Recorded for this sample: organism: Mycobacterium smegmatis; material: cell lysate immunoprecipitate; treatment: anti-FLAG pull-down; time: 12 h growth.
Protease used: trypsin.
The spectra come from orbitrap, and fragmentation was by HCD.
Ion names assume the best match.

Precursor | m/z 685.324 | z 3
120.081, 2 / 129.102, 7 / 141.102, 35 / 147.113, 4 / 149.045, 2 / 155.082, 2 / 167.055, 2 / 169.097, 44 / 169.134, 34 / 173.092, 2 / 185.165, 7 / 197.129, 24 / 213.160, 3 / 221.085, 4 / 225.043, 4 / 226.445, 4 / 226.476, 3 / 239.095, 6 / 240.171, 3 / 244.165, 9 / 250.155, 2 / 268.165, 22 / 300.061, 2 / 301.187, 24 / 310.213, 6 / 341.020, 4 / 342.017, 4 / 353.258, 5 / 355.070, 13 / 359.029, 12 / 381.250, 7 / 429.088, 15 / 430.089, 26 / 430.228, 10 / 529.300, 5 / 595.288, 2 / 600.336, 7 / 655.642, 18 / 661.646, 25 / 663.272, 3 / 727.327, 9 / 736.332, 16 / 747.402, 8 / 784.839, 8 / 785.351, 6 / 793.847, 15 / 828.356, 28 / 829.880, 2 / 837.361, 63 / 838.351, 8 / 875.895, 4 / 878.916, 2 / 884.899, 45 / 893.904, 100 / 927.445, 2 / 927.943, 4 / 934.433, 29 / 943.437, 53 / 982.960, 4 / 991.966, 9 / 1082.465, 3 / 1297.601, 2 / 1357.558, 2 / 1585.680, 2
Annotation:
120.08 immonium F
129.10 y1-H2O
147.11 y1
155.08 b2
240.17 a3
244.17 y2
250.16 b3-H2O
268.17 b3
381.25 b4
784.84 y12-H2O^2
793.85 y12^2
828.36 y13-H2O^2
837.36 y13^2
884.90 y14-H2O^2
893.90 y14^2
Top candidate: PGLISGC[+57.0215]TM[+15.9949]DWFSRWPK - 0.90
Elemental formula: C93H136N24O25S2; Explained intensity: 38%; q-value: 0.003; Specificity: one end was not made by the enzyme; Stretches of unproven order: P1-G2, G6-W15